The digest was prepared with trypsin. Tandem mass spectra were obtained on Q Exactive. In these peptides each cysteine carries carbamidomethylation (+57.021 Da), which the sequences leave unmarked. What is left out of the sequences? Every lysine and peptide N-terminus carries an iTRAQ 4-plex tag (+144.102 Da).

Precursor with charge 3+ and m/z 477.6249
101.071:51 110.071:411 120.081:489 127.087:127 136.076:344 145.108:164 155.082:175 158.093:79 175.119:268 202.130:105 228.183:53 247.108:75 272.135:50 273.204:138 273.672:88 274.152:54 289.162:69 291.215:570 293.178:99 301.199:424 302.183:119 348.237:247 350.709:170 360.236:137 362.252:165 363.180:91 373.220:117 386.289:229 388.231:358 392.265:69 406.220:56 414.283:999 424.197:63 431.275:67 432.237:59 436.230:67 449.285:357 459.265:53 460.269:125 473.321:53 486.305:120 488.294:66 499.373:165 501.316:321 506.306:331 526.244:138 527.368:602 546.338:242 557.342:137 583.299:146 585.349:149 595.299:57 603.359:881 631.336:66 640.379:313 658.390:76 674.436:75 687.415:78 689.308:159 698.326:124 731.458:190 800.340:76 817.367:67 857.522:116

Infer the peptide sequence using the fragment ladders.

In neutral form, the 3+ precursor at m/z 477.6249 has a mass of 1429.853 Da.

The y series is read from the C-terminus and starts from water plus a proton (19.018):
y1 291.215: +272.197 = K(+144.10)
y2 348.237: +57.022 = G
y3 449.285: +101.048 = T
y4 506.306: +57.021 = G
y5 603.359: +97.053 = P
Gap from the last y ion to MH+: 827.50 = a gap that this step does not resolve

Beginning at a proton (1.007), read the b ions from the N-terminus:
b1 202.130: +201.123 = G with the terminal +144.10
b2 301.199: +99.069 = V
b3 414.283: +113.084 = L/I
b4 527.368: +113.085 = L/I
b5 674.436: +147.068 = F
b6 731.458: +57.022 = G

From b 731.458, y 603.359 and the neutral mass: 97.05 = P

The matched peptide reads GVLLFGPPGTGK and has a calculated mass of 1429.854 Da. Note that the steps do not separate L from I.

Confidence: 0.99
Fragment assignments: 291.215: y1; 348.237: y2; 449.285: y3; 506.306: y4; 603.359: y5; 302.183: y5++; 350.709: y6++; 202.130: b1; 301.199: b2; 414.283: b3; 527.368: b4; 674.436: b5; 731.458: b6; 431.275: y3-H2O; 488.294: y4-H2O; 585.349: y5-H2O; 293.178: y5-H2O++; 273.204: a2; 386.289: a3; 499.373: a4; 127.087: int(GP-CO); 155.082: int(GP); 120.081: F immonium; 145.108: tag ion